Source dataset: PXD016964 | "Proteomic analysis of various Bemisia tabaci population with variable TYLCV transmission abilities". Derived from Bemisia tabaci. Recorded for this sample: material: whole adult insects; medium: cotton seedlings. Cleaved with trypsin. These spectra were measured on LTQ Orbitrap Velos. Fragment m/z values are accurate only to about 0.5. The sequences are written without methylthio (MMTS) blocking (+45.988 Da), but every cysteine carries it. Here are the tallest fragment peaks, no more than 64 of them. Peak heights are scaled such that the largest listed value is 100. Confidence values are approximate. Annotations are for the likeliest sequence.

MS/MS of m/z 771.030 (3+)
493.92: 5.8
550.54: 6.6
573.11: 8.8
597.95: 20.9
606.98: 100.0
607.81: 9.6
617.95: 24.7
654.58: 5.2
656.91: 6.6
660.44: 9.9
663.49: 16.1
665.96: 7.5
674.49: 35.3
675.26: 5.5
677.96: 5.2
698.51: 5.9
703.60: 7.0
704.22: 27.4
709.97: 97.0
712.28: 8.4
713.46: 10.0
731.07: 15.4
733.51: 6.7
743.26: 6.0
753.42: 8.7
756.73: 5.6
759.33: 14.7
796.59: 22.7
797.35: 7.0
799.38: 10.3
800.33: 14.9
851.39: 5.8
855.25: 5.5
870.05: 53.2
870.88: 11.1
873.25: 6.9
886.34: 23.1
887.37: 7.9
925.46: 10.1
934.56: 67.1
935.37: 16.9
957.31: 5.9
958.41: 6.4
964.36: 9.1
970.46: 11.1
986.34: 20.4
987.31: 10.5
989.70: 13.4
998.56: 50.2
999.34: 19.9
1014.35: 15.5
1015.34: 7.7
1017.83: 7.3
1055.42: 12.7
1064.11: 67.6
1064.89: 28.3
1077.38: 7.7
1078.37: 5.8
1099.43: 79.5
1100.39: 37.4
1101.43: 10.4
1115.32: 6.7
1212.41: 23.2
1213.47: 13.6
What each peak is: none made
Proposed sequence: no confident match